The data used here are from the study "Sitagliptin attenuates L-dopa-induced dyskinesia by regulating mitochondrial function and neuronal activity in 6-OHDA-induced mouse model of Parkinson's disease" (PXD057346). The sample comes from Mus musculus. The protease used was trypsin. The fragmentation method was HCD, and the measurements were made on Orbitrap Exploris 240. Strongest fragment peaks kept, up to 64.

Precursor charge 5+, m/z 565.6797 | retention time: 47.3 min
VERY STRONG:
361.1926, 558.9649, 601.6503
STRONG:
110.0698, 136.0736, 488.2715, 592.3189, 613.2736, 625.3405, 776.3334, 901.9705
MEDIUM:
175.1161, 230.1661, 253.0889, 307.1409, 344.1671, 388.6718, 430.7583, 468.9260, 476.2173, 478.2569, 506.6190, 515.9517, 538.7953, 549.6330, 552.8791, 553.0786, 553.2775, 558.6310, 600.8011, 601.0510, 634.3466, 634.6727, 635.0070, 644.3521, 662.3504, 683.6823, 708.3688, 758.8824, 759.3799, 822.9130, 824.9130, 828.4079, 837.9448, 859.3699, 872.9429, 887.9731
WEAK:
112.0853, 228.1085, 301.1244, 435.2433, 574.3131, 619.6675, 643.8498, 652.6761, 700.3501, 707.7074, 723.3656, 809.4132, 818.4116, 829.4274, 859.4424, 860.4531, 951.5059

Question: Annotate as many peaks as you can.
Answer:
mz,ion
175.1161,y1
361.1926,y2
476.2173,y3
613.2736,y4
307.1409,y4^2
776.3334,y5
388.6718,y5^2
430.7583,b4^2
488.2715,b5^2
538.7953,b6^2
574.3131,b7^2
435.2433,b8^3
478.2569,b9^3
515.9517,b10^3
837.9448,b11^2
558.9649,b11^3
901.9705,b12^2
601.6503,b12^3
951.5059,b13^2
634.6727,b13^3
683.6823,b14^3
344.1671,y2-17
859.3699,y6-64
643.8498,b8-17^2
708.3688,b9-17^2
829.4274,b11-17^2
552.8791,precursor-64^5
253.0889,int HD
301.1244,int YH
110.0698,imm(H)
112.0853,imm(R-17)
136.0736,imm(Y)
230.1661,tag ion
553.0786,precursor-64^5 13C
553.2775,precursor-64^5 13C2
635.0070,b13^3 13C
644.3521,b8-17^2 13C

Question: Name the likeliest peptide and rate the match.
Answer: (+229.16)-GK(+229.16)SEDTAREIEQVM(+15.99)YHDWR (prob. 0.99)

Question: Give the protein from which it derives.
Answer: Small ribosomal subunit protein mS34 (Mrps34, Q9JIK9), residues 122 to 140.